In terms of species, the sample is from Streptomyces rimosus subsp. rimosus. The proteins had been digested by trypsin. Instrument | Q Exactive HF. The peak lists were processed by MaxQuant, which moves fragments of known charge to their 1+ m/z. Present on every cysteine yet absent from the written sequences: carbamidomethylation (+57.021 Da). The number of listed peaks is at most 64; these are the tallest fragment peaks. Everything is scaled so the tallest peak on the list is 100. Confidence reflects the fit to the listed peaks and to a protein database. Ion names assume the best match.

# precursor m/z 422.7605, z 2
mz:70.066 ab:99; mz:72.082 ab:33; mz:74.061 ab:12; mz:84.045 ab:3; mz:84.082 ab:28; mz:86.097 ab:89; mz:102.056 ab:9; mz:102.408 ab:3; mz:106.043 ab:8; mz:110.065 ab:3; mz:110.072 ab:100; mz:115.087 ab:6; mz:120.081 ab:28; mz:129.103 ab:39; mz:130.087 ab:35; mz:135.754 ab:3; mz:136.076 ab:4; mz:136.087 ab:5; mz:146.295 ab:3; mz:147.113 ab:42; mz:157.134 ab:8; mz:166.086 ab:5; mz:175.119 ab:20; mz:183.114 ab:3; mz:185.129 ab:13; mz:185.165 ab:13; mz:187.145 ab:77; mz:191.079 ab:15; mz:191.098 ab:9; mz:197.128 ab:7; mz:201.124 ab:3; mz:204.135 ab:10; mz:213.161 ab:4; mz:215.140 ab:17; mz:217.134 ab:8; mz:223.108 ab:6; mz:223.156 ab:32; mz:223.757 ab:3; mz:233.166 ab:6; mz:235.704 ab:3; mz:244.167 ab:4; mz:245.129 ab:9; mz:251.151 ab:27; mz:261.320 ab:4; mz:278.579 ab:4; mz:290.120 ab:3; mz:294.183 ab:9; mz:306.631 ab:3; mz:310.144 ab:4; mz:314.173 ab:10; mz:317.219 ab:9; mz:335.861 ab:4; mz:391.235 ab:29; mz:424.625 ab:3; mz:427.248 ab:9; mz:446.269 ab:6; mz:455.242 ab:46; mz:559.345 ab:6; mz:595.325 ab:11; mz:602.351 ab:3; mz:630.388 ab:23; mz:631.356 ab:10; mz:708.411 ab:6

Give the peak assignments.
147.11  y1 +K
204.14  y2 +G
317.22  y3 +L
559.35  y5 +IE
630.39  y6 +A
215.14  b2 +TL
129.10  y1-H2O
130.09  y1-NH3
197.13  b2-H2O
74.06  a1
187.15  a2
314.17  AIE internal
84.05  imm(E-H2O)
84.08  imm(K-NH3)
86.10  imm(L/I)
102.06  imm(E)

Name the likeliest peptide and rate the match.
TLAIELGK
Match probability: 99%